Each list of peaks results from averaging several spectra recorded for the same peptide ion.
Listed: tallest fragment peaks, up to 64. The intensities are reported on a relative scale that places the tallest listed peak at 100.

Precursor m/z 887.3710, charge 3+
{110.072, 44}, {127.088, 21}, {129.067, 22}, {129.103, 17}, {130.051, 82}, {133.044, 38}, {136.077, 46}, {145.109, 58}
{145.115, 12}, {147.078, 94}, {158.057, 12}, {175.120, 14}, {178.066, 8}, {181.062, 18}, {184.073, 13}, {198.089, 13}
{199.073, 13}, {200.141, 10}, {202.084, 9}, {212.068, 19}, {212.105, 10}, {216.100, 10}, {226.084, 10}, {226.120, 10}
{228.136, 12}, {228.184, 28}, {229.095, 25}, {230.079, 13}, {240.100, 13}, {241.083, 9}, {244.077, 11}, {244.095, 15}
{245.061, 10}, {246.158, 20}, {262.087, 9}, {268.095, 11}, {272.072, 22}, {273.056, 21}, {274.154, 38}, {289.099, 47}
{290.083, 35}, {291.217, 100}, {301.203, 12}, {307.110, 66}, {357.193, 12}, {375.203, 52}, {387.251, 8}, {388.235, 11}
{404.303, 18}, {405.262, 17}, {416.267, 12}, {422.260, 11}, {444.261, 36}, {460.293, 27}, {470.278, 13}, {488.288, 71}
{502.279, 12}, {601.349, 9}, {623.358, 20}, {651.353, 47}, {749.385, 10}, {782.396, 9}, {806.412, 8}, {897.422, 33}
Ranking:
1) (itraq4)-ETLYMDVNK(itraq4)DNTESS(ph)EEC(cam)Q (45%)
2) (itraq4)-ETLYMDVNK(itraq4)DNTES(ph)SEEC(cam)Q (35%)
3) (itraq4)-ETLYMDVNK(itraq4)DNT(ph)ESSEEC(cam)Q (20%)
Peak assignments for the first candidate:
{110.072, 44} ?, {127.088, 21} ?, {129.067, 22} y1-H2O, {129.103, 17} ?, {130.051, 82} y1-NH3, {133.044, 38} Imm-C(cam), {136.077, 46} Imm-Y, {145.109, 58} intact tag
{145.115, 12} ?, {147.078, 94} y1, {158.057, 12} ?, {175.120, 14} ?, {178.066, 8} ?, {181.062, 18} ?, {184.073, 13} ?, {198.089, 13} int(NT-H2O)
{199.073, 13} ?, {200.141, 10} ?, {202.084, 9} int(DN-CO), {212.068, 19} ?, {212.105, 10} ?, {216.100, 10} int(NT), {226.084, 10} ?, {226.120, 10} ?
{228.136, 12} ?, {228.184, 28} ?, {229.095, 25} ?, {230.079, 13} int(DN), {240.100, 13} ?, {241.083, 9} ?, {244.077, 11} ?, {244.095, 15} ?
{245.061, 10} ?, {246.158, 20} a1, {262.087, 9} ?, {268.095, 11} ?, {272.072, 22} ?, {273.056, 21} ?, {274.154, 38} b1, {289.099, 47} y2-H2O
{290.083, 35} y2-NH3, {291.217, 100} ?, {301.203, 12} ?, {307.110, 66} y2, {357.193, 12} b2-H2O, {375.203, 52} b2, {387.251, 8} int(NK(itraq4)), {388.235, 11} int(K(itraq4)D)
{404.303, 18} ?, {405.262, 17} ?, {416.267, 12} ?, {422.260, 11} ?, {444.261, 36} ?, {460.293, 27} a3, {470.278, 13} b3-H2O, {488.288, 71} b3
{502.279, 12} int(NK(itraq4)D), {601.349, 9} int(DVNK(itraq4)), {623.358, 20} a4, {651.353, 47} b4, {749.385, 10} b10^2, {782.396, 9} b5, {806.412, 8} b11^2, {897.422, 33} b6

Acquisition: This one is from Plasmodium falciparum. Peptide fragmentation: HCD.